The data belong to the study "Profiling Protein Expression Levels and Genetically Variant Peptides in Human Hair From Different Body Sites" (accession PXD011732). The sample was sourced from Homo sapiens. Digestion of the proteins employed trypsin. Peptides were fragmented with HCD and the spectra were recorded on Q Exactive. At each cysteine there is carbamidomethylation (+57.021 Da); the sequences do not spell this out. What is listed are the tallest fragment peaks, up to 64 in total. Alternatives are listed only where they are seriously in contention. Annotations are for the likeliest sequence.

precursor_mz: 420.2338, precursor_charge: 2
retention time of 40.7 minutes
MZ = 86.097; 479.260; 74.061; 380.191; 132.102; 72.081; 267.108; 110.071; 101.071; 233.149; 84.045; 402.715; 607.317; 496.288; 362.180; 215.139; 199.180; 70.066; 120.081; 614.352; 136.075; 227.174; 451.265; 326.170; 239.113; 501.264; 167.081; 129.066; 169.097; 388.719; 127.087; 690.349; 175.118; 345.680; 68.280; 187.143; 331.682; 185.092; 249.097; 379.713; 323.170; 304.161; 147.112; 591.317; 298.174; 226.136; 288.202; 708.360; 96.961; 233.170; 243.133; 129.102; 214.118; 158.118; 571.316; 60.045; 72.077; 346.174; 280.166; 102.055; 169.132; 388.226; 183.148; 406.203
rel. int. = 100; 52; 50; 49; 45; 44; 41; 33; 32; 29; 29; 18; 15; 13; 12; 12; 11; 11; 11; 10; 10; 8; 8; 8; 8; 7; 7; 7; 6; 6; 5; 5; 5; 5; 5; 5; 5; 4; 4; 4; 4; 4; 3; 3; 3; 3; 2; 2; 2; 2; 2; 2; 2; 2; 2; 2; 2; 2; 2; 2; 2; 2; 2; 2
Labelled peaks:
y1: 132.102
y2: 233.149
b2: 267.108
b3: 380.191
b4: 479.260
b5: 607.317
b5^2: 304.161
b6: 708.360
y2-18: 215.139
b2-18: 249.097
b3-18: 362.180
b6-18: 690.349
b6-18^2: 345.680
b6-17^2: 346.174
a2: 239.113
a4: 451.265
int(EI): 243.133
Imm-V: 72.081
Imm-T: 74.061
Imm-E-18: 84.045
Imm-L/I: 86.097
Imm-Q: 101.071
Imm-E: 102.055
Imm-H: 110.071
Call: HEIVQTL
Probability: 95%
Chemical formula: C37H62N10O12; Monoisotopic mass: 838.4549 Da; Bond coverage: 5 of 6; Protein: Methanethiol oxidase (SELENBP1, Q13228); Protein's organism: Homo sapiens; Neutral mass: 838.453 Da; Stretches of unproven order: H1-E2